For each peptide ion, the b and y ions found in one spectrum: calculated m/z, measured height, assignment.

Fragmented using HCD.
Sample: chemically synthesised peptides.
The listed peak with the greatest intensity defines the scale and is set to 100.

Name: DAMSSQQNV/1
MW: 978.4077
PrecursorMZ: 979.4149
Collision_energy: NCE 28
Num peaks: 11
187.071 30 b2
232.129 34 y2
318.112 100 b3
360.188 82 y3
405.144 81 b4
488.246 34 y4
492.176 31 b5
620.234 56 b6
662.310 31 y6
748.293 90 b7
862.336 28 b8

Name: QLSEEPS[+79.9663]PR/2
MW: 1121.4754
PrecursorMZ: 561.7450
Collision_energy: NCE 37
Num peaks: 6
175.119 43 y1
242.150 11 b2
268.615 9 y4++
272.172 100 y2
536.223 20 y4
881.340 14 y7

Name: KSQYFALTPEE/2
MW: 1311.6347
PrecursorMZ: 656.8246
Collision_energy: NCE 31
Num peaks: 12
148.060 9 y1
277.103 7 y2
344.193 2 b3
374.156 100 y3
470.250 3 b8++
475.203 13 y4
507.256 3 b4
654.325 6 b5
725.362 7 b6
838.446 12 b7
939.493 24 b8
1165.589 3 b10

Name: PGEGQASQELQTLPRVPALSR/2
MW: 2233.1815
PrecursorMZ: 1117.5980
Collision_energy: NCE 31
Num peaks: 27
175.119 30 y1
284.124 4 b3
341.146 4 b4
469.204 7 b5
540.241 10 b6
543.325 33 y5
642.393 12 y6
675.914 17 y12++
740.436 4 y13++
755.332 4 b8
847.981 12 y15++
883.500 10 y16++
884.374 19 b9
895.547 14 y8
930.484 4 b18++
947.529 4 y17++
976.040 100 y18++
997.458 9 b10
1040.561 12 y19++
1069.072 6 y20++
1125.517 7 b11
1226.565 4 b12
1339.649 10 b13
1350.822 13 y12
1592.803 6 b15
1691.871 12 b16
1973.045 3 b19

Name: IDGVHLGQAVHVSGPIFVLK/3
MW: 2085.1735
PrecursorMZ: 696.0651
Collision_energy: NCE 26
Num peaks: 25
147.113 27 y1
229.118 9 b2
260.197 36 y2
286.140 27 b3
522.267 27 b5
548.829 55 y10++
564.301 100 b11++
613.836 55 b12++
635.351 27 b6
657.352 18 b13++
685.862 18 b14++
726.422 55 y14++
773.492 18 y7
782.964 45 y15++
790.931 36 b16++
851.494 73 y16++
860.524 91 y8
864.465 45 b17++
891.468 18 b9
913.999 45 b18++
929.539 18 y18++
959.592 45 y9
987.052 9 y19++
990.537 45 b10
1096.651 18 y10

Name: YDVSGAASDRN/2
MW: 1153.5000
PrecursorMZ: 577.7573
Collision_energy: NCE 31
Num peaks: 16
133.061 5 y1
279.098 68 b2
289.162 5 y2
378.166 12 b3
389.178 2 y8++
404.189 4 y3
438.712 5 y9++
465.198 5 b4
491.221 16 y4
562.258 32 y5
633.295 16 y6
690.317 52 y7
777.349 100 y8
876.417 31 y9
991.444 15 y10
1022.454 2 b10

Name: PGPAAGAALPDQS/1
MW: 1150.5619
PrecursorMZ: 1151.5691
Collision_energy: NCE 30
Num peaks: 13
155.081 3 b2
252.134 3 b3
323.171 32 b4
394.208 44 b5
446.188 34 y4
451.230 14 b6
522.267 45 b7
559.272 12 y5
593.304 100 b8
706.388 89 b9
803.441 3 b10
918.468 9 b11
1046.526 6 b12

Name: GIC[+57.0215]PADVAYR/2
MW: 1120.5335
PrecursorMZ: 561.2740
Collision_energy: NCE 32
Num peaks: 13
171.113 22 b2
175.119 17 y1
312.161 1 y5++
331.143 18 b3
338.182 6 y2
396.206 12 y7++
409.219 15 y3
476.221 9 y8++
508.288 36 y4
623.315 21 y5
694.352 23 y6
791.405 100 y7
951.435 7 y8

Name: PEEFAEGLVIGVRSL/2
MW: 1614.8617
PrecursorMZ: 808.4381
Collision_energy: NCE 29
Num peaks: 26
132.102 6 y1
219.134 3 y2
227.103 84 b2
356.145 100 b3
375.235 21 y3
474.303 8 y4
503.214 29 b4
531.325 67 y5
574.251 19 b5
644.409 53 y6
695.390 4 y13++
699.375 7 b13++
703.293 18 b6
742.891 6 b14++
743.477 45 y7
760.315 8 b7
856.561 15 y8
873.399 11 b8
913.583 78 y9
972.467 13 b9
1042.625 53 y10
1085.551 7 b10
1113.663 45 y11
1142.573 3 b11
1260.731 35 y12
1389.774 32 y13

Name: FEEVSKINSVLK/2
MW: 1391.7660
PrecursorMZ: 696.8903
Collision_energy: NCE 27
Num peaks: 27
147.113 32 y1
260.197 45 y2
277.118 84 b2
359.265 5 y3
406.161 89 b3
444.779 5 y8++
446.297 9 y4
494.314 13 y9++
505.229 23 b4
517.761 5 b9++
558.835 92 y10++
560.340 21 y5
567.295 3 b10++
592.261 9 b5
623.356 39 y11++
673.424 41 y6
720.356 5 b6
801.519 26 y7
833.440 12 b7
888.551 100 y8
947.483 4 b8
987.620 39 y9
1034.515 7 b9
1116.662 43 y10
1133.584 19 b10
1245.705 4 y11
1246.668 13 b11

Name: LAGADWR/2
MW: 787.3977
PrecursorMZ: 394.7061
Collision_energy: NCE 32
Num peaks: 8
175.119 47 y1
185.128 25 b2
242.150 6 b3
361.198 64 y2
476.225 6 y3
547.262 7 y4
604.284 100 y5
675.321 66 y6